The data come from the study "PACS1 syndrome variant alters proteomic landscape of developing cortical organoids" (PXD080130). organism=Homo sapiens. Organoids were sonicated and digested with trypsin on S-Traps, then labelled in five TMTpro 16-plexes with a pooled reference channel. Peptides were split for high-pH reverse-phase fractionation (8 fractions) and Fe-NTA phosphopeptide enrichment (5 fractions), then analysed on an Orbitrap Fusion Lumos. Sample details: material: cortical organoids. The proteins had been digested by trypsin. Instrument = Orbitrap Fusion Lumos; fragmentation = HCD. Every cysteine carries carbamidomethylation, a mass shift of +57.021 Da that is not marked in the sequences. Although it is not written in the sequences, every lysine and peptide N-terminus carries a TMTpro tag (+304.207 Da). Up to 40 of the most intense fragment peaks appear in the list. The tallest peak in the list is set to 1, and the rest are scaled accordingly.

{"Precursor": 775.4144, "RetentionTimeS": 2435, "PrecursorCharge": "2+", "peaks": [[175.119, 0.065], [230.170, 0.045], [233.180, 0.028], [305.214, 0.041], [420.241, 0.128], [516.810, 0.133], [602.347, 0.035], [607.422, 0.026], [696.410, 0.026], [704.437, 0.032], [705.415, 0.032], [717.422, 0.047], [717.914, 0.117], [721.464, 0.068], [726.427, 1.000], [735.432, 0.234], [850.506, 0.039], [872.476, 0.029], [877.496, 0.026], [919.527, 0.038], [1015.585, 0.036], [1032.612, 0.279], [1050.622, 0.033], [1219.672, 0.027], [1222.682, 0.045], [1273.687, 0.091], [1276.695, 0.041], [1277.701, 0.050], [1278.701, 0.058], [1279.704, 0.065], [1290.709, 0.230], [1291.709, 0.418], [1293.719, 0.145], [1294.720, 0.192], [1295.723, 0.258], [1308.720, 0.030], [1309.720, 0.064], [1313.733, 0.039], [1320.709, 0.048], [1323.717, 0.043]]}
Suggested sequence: DIS[Phospho]ENKR
P(correct): 0.50
Other contenders: DLS[Phospho]ENKR, probability 0.50
Measured neutral mass: 1548.814 Da
Ion assignments for the first candidate: 175.119 -> y_1 | 607.422 -> y_2 | 721.464 -> y_3 | 850.506 -> y_4 | 420.241 -> b_1 | 704.437 -> y_3-NH3 | 919.527 -> y_5-H3PO4 | 1032.612 -> y_6-H3PO4 | 516.810 -> y_6-H3PO4^2+ | 602.347 -> b_3-H3PO4 | 726.427 -> p-H3PO4^2+ | 305.214 -> whole tag